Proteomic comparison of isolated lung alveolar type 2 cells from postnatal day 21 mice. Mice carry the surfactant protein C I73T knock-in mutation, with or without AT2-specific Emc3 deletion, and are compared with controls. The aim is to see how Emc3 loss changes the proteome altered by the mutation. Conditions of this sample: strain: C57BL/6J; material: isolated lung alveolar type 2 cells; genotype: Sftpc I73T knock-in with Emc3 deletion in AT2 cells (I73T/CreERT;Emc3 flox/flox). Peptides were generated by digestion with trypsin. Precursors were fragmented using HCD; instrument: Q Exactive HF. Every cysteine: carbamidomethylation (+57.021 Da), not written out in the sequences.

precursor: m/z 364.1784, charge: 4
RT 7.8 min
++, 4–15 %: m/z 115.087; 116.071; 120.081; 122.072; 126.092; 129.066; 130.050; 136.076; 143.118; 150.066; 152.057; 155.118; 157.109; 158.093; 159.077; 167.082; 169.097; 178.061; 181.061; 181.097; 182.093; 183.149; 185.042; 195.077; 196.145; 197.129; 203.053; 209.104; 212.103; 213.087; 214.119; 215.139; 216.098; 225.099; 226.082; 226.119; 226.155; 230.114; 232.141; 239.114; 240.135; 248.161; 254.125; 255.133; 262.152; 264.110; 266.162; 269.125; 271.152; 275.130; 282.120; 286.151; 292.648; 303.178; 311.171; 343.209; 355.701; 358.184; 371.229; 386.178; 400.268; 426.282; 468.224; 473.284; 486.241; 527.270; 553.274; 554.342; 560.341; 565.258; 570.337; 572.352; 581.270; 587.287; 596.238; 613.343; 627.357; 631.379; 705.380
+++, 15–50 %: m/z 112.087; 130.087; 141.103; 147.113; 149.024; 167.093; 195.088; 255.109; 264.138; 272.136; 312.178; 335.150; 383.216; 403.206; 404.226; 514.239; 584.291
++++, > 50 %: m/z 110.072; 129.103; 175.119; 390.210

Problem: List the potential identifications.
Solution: {"DRNQNELGHSQR": "very high, 99%"}

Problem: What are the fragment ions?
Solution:
ion	m/z
y1	175.12
imm. H	110.07
y3	390.21
y5	584.29
b2-NH3	255.11
y4++	264.14
b2	272.14
imm. R-NH3	112.09
b4	514.24
y4	527.27
y1-NH3	158.09
y5++	292.65
b3	386.18
y2	303.18
y1-H2O	157.11
y2-NH3	286.15
y4-H2O++	255.13
a4	486.24
int GHS-H2O	264.11
int GHS	282.12
a3	358.18
b2-H2O	254.13